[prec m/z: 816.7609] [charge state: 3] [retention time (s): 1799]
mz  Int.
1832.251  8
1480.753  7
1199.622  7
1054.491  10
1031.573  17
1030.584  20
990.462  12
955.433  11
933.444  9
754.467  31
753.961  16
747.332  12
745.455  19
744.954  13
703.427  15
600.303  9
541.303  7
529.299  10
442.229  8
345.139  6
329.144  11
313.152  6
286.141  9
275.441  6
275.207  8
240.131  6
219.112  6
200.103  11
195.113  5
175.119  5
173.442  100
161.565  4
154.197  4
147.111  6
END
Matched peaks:
* 147.111 = y1
* 275.207 = y2
* 703.427 = y6
* 1030.584 = y9
* 600.303 = b5
* 747.332 = b6
* 933.444 = b8
* 990.462 = b9
* 240.131 = b2-H2O
* 286.141 = internal GLD
Leading candidate: KENEVM(ox)SVGLDTVNNVESLVKK
Confidence: 90%
Close rivals: nothing close
Formula: C103H178N28O38S; Calculated monoisotopic mass: 2447.2578 Da; Mass error: +1.3 ppm; Bond coverage: 8 of 21; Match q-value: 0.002; Order taken from the database: K1-V5, S7-V8, L10-V13, N14-V16, E17-V20

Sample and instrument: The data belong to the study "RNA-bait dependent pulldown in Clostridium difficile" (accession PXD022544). The sample under study is from Clostridioides difficile 630. Conditions of this sample: strain: 630; material: cell lysate; extract: RNA-bait pull-down eluate (streptavidin beads). The protease used was trypsin. Instrument: Orbitrap Fusion (fragmentation by HCD).